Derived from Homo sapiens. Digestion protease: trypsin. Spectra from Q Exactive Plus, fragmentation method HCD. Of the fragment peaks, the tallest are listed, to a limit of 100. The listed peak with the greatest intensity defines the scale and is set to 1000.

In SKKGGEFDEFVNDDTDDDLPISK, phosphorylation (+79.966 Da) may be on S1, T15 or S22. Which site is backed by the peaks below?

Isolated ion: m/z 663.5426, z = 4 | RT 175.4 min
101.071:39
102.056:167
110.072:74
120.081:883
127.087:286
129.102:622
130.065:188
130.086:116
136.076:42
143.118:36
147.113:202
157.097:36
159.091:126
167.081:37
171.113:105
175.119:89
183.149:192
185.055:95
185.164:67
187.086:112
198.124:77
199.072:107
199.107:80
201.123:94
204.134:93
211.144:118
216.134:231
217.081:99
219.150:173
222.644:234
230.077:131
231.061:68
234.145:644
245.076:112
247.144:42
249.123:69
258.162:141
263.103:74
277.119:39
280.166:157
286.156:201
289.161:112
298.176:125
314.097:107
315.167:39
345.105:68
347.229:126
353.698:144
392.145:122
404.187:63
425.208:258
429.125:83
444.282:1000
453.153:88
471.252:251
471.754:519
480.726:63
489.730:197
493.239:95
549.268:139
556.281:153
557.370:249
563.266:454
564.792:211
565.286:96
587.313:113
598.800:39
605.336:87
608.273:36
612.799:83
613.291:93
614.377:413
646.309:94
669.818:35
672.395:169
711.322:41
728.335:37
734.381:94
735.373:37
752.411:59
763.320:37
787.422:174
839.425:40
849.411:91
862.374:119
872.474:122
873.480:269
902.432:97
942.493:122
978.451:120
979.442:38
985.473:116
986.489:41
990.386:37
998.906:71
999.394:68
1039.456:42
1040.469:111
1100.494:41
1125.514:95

For y2 at 234.145, y4 at 444.282 and y5 at 557.370, T15 gives a match and placement on S22 gives none. Ion evidence (b8 2+ at 425.208, b9 2+ at 489.730 and b10 2+ at 563.266) fits T15, not S1. Position of the modification: T15. Written out: SKKGGEFDEFVNDDT[Phospho]DDDLPISK.

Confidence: secure, 99%
Fragment assignments:
| m/z | ion |
|---|---|
| 102.056 | immonium E |
| 120.081 | immonium F |
| 129.102 | y1-H2O |
| 130.086 | y1-NH3 |
| 147.113 | y1 |
| 183.149 | int. LP-CO |
| 198.124 | b2-H2O |
| 199.107 | b2-NH3 |
| 201.123 | int. IS |
| 211.144 | int. LP |
| 216.134 | b2 |
| 217.081 | int. DE-CO |
| 219.150 | int. FV-CO |
| 222.644 | y4 2+ |
| 230.077 | int. ND |
| 231.061 | int. DD |
| 234.145 | y2 |
| 245.076 | int. DE |
| 247.144 | int. FV |
| 249.123 | int. EF-CO |
| 263.103 | int. FD |
| 277.119 | int. EF |
| 280.166 | int. PIS-H2O |
| 298.176 | int. PIS |
| 345.105 | int. NDD |
| 347.229 | y3 |
| 392.145 | int. EFD |
| 425.208 | b8 2+ |
| 444.282 | y4 |
| 480.726 | b9-H2O 2+ |
| 489.730 | b9 2+ |
| 493.239 | y9-H3PO4 2+ |
| 557.370 | y5 |
| 563.266 | b10 2+ |
| 587.313 | b6 |
| 608.273 | y11-H3PO4 2+ |
| 612.799 | b11 2+ |
| 669.818 | b12 2+ |
| 672.395 | y6 |
| 734.381 | b7 |
| 787.422 | y7 |
| 849.411 | b8 |
| 978.451 | b9 |
| 985.473 | y9-H3PO4 |
| 990.386 | b17 2+ |
| 998.906 | b18-H3PO4 2+ |
| 1125.514 | b10 |